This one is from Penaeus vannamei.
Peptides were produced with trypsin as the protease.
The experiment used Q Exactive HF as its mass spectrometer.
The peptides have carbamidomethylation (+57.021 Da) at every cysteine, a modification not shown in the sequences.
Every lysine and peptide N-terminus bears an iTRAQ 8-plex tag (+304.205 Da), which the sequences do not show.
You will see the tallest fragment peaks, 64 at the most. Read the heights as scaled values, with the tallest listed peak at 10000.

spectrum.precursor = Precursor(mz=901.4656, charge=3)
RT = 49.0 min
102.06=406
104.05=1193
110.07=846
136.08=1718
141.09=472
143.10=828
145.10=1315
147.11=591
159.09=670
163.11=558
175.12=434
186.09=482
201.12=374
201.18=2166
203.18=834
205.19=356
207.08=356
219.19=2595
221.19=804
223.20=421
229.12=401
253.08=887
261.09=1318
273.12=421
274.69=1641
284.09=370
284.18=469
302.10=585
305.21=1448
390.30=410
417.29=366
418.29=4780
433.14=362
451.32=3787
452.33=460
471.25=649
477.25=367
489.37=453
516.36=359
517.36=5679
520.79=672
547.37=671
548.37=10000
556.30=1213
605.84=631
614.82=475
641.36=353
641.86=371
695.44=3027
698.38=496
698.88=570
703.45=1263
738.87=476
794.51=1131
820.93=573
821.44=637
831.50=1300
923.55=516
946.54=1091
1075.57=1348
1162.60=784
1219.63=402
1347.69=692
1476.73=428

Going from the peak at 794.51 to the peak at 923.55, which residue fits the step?
It works out to 129.04, which fits glutamate (E) (residue mass 129.04).

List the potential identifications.
LVWQDESGQEGDMEVFPK (confidence 0.90)

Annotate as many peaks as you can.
{"immonium E": 102.06, "immonium M": 104.05, "immonium W": 159.09, "int(GQ)": 186.09, "int(EV-CO)": 201.12, "int(EV)": 229.12, "int(ME)": 261.09, "int(SGQ)": 273.12, "y(2)++": 274.69, "int(EGD-H2O)": 284.09, "int(EGD)": 302.10, "a(1)": 390.30, "b(1)": 418.29, "int(EGDM)": 433.14, "y(1)": 451.32, "a(2)": 489.37, "b(2)": 517.36, "y(2)": 548.37, "y(3)": 695.44, "b(3)": 703.45, "y(4)": 794.51, "b(4)": 831.50, "y(5)": 923.55, "b(5)": 946.54, "b(6)": 1075.57, "b(7)": 1162.60, "b(8)": 1219.63, "b(9)": 1347.69, "b(10)": 1476.73}

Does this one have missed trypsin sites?
Count: 0.